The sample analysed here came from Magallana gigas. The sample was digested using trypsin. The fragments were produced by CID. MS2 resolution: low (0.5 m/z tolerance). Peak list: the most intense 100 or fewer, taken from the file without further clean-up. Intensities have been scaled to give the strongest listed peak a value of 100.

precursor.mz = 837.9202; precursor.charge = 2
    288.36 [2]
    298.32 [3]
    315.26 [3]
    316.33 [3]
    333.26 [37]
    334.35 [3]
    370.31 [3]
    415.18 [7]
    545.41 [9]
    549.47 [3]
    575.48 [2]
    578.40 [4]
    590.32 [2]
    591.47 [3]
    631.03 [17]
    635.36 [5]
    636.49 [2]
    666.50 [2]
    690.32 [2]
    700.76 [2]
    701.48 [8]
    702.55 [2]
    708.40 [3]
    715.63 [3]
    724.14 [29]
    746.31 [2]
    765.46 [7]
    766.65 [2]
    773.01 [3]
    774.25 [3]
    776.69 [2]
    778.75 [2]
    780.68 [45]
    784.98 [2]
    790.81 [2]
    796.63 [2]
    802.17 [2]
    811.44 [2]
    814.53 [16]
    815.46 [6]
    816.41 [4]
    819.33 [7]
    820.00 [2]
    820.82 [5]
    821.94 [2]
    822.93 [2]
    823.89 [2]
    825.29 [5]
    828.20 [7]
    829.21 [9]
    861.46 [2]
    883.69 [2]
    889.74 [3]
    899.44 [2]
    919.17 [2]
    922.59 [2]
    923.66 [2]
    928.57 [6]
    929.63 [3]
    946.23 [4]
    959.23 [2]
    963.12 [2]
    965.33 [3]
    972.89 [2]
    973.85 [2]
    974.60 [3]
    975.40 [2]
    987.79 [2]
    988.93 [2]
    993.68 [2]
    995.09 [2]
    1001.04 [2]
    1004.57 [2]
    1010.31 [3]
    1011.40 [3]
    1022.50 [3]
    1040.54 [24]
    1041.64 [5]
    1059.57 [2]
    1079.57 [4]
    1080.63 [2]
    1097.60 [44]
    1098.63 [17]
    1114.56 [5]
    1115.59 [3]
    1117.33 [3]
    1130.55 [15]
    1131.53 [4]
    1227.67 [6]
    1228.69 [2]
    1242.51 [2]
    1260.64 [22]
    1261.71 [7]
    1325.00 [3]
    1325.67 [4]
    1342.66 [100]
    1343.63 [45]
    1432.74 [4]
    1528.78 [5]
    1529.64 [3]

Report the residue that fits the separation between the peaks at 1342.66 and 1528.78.
Taking the difference yields 186.12, in agreement with tryptophan (W), residue mass 186.08.

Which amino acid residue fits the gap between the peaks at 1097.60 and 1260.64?
The distance between the peaks is 163.04, which fits the residue mass of tyrosine (Y), 163.06.

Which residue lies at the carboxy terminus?
K (lysine).

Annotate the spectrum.
y2 = 333.26 | y4 = 545.41 | y5 = 701.48 | y6 = 814.53 | y8 = 1040.54 | y9 = 1097.60 | y9++ = 549.47 | y10 = 1260.64 | y10++ = 631.03 | y11++ = 724.14 | y12++ = 780.68 | b3 = 415.18 | b4 = 578.40 | b5 = 635.36 | b7 = 861.46 | b8 = 974.60 | b9 = 1130.55 | b10 = 1227.67 | b11 = 1342.66 | b12 = 1528.78 | y2-H2O = 315.26 | y8-H2O = 1022.50 | y9-H2O = 1079.57 | b11-NH3 = 1325.67 | prec-H2O++ = 829.21 | b5 M+1 = 636.49 | y5 M+1 = 702.55 | y6 M+1 = 815.46 | b8 M+1 = 975.40 | y8 M+1 = 1041.64 | y9 M+1 = 1098.63 | b9 M+1 = 1131.53 | b10 M+1 = 1228.69 | y10 M+1 = 1261.71 | b11 M+1 = 1343.63 | b12 M+1 = 1529.64

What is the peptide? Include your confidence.
#1 DLWYGPELRPDWK (prob. 99%)

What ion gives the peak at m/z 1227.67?
The ion b10 accounts for m/z 1227.67: the first 10 residues (DLWYGPELRP), charge 1+.

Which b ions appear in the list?
b3, b4, b5, b7, b8, b9, b10, b11 and b12.

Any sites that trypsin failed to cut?
No.